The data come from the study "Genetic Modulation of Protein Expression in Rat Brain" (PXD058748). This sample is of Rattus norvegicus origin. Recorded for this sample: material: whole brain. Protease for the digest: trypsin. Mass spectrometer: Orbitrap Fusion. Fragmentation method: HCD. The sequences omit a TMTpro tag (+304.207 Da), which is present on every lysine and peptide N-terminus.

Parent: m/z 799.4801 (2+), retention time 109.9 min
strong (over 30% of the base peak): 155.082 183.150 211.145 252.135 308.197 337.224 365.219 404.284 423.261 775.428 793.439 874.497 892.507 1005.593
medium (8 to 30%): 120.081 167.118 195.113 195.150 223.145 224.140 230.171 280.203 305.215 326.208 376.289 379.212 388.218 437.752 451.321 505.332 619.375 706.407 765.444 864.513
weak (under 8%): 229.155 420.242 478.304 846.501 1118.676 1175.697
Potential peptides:
1. VTNSSVIIGPPLP (0.99)
Mods: only the fixed ones | Calculated monoisotopic mass: 1596.9411 Da | Share of listed intensity explained: 82% | Bond coverage: 11 of 12
Fragment assignments: b6+ 892.507, b5+ 793.439, internal GPP 252.135, y4+ 423.261, internal GP 155.082, b5-H2O+ 775.428, b1+ 404.284, b7+ 1005.593, y3-H2O+ 308.197, b6-H2O+ 874.497, y2-H2O+ 211.145, internal IGPP 365.219, a6+ 864.513, b4+ 706.407, internal PP 195.113, b3+ 619.375, y3+ 326.208, a1+ 376.289, b2+ 505.332, tag ion 305.215, a5+ 765.444, internal PP-CO 167.118, b8+ 1118.676, b9+ 1175.697, y2+ 229.155